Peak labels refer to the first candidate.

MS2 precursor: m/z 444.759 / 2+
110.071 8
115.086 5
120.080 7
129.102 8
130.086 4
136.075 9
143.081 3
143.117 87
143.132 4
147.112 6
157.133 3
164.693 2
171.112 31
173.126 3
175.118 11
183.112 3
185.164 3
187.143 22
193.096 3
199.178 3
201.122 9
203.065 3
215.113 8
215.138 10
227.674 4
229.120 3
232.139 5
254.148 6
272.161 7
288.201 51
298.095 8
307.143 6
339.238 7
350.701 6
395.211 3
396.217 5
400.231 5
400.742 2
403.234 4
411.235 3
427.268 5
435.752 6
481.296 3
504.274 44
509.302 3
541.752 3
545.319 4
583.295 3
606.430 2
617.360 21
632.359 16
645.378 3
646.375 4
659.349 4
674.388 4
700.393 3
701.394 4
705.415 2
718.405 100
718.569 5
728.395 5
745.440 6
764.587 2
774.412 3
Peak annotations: 143.117: a2, 171.112: b2, 173.126: VT-CO internal, 175.118: y1, 183.112: VT-H2O internal, 187.143: TI-CO internal, 201.122: VT internal, 215.138: TI internal, 254.148: b3-H2O, 272.161: b3, 288.201: y2, 350.701: y6-H2O(2+), 400.231: y7-H2O(2+), 403.234: y3, 435.752: precursor-H2O(2+), 504.274: y4, 617.360: y5, 700.393: y6-H2O, 718.405: y6
Peptide: AVTITDLR
Reliability: almost certain, 99%
Modifications: none | Calculated monoisotopic mass: 887.5076 Da | Intensity explained: 67% | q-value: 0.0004 | Source protein: STAM-binding protein (STAMBP, O95630) | Protein positions: 417-424 | Taxon: Homo sapiens | Observed mass: 887.503 Da

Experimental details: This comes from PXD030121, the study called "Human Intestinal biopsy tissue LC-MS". Sample source (organism): Homo sapiens. Protease: trypsin. The fragmentation method was HCD, and the measurements were made on Orbitrap Exploris 480.